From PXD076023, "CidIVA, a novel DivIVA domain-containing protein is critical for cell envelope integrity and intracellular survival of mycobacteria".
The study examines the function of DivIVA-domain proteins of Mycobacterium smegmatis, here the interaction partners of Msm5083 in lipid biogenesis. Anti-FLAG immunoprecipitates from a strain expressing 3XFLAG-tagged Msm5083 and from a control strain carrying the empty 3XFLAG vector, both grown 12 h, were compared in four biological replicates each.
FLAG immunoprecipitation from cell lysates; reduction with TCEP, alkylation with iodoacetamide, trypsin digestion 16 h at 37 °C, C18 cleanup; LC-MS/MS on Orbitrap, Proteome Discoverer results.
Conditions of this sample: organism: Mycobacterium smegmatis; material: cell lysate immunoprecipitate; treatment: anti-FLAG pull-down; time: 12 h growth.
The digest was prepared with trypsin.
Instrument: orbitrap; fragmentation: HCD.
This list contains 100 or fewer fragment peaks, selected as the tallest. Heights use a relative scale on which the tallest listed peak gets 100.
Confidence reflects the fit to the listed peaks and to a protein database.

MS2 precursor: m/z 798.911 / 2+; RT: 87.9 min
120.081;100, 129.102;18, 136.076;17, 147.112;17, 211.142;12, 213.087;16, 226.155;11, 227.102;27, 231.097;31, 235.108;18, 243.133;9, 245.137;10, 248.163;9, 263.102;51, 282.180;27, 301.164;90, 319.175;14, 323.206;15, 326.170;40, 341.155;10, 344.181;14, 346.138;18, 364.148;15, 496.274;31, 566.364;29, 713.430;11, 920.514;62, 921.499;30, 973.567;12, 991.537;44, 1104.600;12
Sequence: FDTELAPEVVTFTK
Confidence in the match: very strong
Modified residues: none
Elemental formula: C74H113N15O24
Backbone bonds with an ion: 7 of 13
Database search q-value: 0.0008
Neutral mass: 1595.807 Da
Order taken from the database: F1-D2, E4-L5, P7-V10, T11-F12
Annotation:
immonium F	120.081
y1-H2O	129.102
y1	147.112
internal TE-H2O	213.087
internal PE	227.102
internal TE	231.097
a2	235.108
internal EL	243.133
y2	248.163
b2	263.102
internal LAP	282.180
internal PEV	326.170
internal TEL	344.181
b3-H2O	346.138
b3	364.148
y4	496.274
y8	920.514
y9	991.537